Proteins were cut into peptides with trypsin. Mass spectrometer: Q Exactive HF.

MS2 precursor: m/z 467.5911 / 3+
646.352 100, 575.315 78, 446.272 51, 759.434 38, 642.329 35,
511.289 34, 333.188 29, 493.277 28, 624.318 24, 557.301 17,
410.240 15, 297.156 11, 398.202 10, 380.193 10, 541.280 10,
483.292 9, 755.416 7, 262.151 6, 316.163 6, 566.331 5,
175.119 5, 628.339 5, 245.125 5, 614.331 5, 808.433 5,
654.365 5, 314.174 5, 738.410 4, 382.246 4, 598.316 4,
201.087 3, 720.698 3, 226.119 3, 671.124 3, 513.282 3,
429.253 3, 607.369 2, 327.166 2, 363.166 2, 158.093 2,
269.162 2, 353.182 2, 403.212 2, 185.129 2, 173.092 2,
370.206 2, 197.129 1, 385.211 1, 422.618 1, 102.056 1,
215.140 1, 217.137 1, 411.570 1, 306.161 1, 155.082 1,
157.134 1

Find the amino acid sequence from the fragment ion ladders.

Converting the precursor at m/z 467.5911 (3+) to neutral mass gives 1399.751 Da.

y ions in order from the C-terminus, measured from water plus a proton (19.018):
y1 175.119: +156.101 = R
y2 262.151: +87.032 = S
y3 333.188: +71.037 = A
y4 446.272: +113.084 = L/I
y5 575.315: +129.043 = E
y6 646.352: +71.037 = A
y7 759.434: +113.082 = L/I
Between the last y ion and the whole peptide (MH+): 641.32 = an unread stretch

Here is the b series, read from the N-terminus and starting from a proton (1.007):
b(n) 327.166: +326.159 = an unread stretch
b(n) 398.202: +71.036 = A
b(n) 511.289: +113.087 = L/I
b(n) 642.329: +131.040 = M
b(n) 755.416: +113.087 = L/I

Result: <326.159>ALMLAELASR, incomplete where a mass is shown. Leu and Ile weigh the same, so both are written L.

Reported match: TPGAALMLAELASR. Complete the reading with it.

326.159 = TPGA (calculated 326.159)
Whole peptide: calculated 1399.749 Da, measured 1399.751.

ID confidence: almost certain, 99%
Peak assignments: 102.056 (E immonium), 155.082 (internal-PG), 157.134 (internal-AL-CO), 158.093 (y1-NH3+), 173.092 (internal-AE-CO), 175.119 (y1+), 185.129 (internal-AL), 201.087 (internal-AE), 226.119 (internal-PGA), 245.125 (y2-NH3+), 262.151 (y2+), 297.156 (internal-PGAA), 316.163 (y3-NH3+), 327.166 (b4+), 333.188 (y3+), 370.206 (a5+), 380.193 (b5-H2O+), 385.211 (internal-AELA), 398.202 (b5+), 410.240 (internal-PGAAL), 429.253 (internal-ALML), 446.272 (y4+), 483.292 (a6+), 493.277 (b6-H2O+), 511.289 (b6+), 541.280 (internal-PGAALM), 557.301 (y5-H2O+), 575.315 (y5+), 614.331 (a7+), 624.318 (b7-H2O+), 628.339 (y6-H2O+), 642.329 (b7+), 646.352 (y6+), 755.416 (b8+), 759.434 (y7+), 808.433 (b9-H2O+)